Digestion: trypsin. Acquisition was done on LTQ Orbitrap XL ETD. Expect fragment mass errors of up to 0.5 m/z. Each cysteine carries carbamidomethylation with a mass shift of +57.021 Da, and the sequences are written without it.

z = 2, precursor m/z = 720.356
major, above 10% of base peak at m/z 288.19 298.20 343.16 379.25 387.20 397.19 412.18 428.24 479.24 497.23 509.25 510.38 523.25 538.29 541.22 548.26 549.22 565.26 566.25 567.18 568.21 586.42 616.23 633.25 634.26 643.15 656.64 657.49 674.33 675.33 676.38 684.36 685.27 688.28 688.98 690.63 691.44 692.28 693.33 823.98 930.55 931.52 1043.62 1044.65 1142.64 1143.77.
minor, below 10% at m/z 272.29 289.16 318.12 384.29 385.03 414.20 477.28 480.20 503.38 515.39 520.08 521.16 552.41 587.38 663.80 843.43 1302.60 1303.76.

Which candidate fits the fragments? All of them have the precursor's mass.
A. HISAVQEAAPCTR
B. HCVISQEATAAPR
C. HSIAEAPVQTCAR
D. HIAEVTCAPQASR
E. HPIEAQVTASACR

B = HCVISQEATAAPR.

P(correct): 0.99
Interpreted peaks:
272.29,y2
298.20,b2
343.16,y3
379.25,b3-H2O
397.19,b3
414.20,y4
510.38,b4
515.39,y5
586.42,y6
587.38,y6 M+1
633.25,b12(2+)
843.43,y8
930.55,y9
931.52,y9 M+1
1043.62,y10
1044.65,y10 M+1
1142.64,y11
1143.77,y11 M+1
1302.60,y12
1303.76,y12 M+1